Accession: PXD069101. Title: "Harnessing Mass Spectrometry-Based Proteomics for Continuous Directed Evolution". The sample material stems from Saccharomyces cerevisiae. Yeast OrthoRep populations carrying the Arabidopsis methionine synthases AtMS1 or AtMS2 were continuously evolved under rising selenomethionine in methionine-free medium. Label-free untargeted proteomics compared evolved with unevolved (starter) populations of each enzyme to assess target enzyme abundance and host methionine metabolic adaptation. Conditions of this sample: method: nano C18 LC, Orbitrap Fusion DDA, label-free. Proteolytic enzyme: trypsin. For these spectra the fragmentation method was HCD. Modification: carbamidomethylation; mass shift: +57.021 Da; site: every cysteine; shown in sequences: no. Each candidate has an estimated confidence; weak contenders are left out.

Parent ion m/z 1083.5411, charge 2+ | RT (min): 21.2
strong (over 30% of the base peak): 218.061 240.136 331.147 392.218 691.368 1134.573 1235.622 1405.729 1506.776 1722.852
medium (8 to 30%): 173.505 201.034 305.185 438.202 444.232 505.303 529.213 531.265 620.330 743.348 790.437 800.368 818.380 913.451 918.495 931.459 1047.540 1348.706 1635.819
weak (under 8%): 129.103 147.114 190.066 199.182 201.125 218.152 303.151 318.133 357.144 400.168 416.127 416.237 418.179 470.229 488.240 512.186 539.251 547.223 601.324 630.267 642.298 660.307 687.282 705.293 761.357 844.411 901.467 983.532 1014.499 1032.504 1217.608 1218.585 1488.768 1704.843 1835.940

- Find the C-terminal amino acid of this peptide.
  The residue is lysine (K).

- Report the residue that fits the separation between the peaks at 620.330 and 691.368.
  Gap 71.038: alanine (A), residue mass 71.037.

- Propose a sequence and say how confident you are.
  {"GCIISETGITSEQVADISSAK": "99%"}

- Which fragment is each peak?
  147.114 = y1 +K; 218.152 = y2 +A; 305.185 = y3 +S; 392.218 = y4 +S; 505.303 = y5 +I; 620.330 = y6 +D; 691.368 = y7 +A; 790.437 = y8 +V; 918.495 = y9 +Q; 1047.540 = y10 +E; 1134.573 = y11 +S; 1235.622 = y12 +T; 1348.706 = y13 +I; 1405.729 = y14 +G; 1506.776 = y15 +T; 1635.819 = y16 +E; 1722.852 = y17 +S; 1835.940 = y18 +I; 218.061 = b2 +GC; 331.147 = b3 +I; 444.232 = b4 +I; 531.265 = b5 +S; 660.307 = b6 +E; 761.357 = b7 +T; 818.380 = b8 +G; 931.459 = b9 +I; 1032.504 = b10 +T; 129.103 = y1-18; 201.125 = y2-17; 901.467 = y9-17; 1217.608 = y12-18; 1218.585 = y12-17; 1488.768 = y15-18; 1704.843 = y17-18; 642.298 = b6-18; 743.348 = b7-18; 800.368 = b8-18; 913.451 = b9-18; 1014.499 = b10-18; 190.066 = a2; 303.151 = a3; 416.237 = a4; 318.133 = internal-SET

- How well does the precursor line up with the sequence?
  That is an error of +7.1 ppm, since the calculated m/z is 1083.5334.

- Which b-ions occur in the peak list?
  b2, b3, b4, b5, b6, b7, b8, b9 and b10.